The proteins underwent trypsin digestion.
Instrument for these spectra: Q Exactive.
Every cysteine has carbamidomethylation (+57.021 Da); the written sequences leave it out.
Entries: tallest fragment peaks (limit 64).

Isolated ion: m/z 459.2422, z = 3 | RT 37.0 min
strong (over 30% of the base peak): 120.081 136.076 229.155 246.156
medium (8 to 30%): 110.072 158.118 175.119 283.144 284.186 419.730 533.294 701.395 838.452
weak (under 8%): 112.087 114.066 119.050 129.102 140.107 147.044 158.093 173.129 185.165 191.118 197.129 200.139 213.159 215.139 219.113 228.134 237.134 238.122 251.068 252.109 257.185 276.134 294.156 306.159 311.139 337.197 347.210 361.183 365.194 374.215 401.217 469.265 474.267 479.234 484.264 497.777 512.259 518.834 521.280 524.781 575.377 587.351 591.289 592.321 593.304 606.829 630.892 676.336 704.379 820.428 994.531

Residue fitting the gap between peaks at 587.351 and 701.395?
A residue mass of 114.043, that of asparagine (N), matches the observed gap of 114.044.

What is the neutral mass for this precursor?
By the relation M = (m/z − 1.00728) × 3, M is 1374.705 Da.

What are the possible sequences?
#1 YFAGVHNLLDAR (prob. 99%)

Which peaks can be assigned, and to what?
110.072  H immonium
112.087  R-NH3 immonium
120.081  F immonium
136.076  Y immonium
158.093  y1-NH3
175.119  y1
191.118  internal FA-CO
200.139  internal NL-CO
219.113  internal FA
228.134  internal NL
237.134  internal VH
246.156  y2
252.109  internal HN
276.134  internal FAG
283.144  a2
294.156  internal GVH
311.139  b2
361.183  y3
365.194  internal HNL
419.730  y7^2
469.265  y8^2
474.267  y4
497.777  y9^2
524.781  y10-NH3^2
533.294  y10^2
587.351  y5
606.829  y11^2
701.395  y6
838.452  y7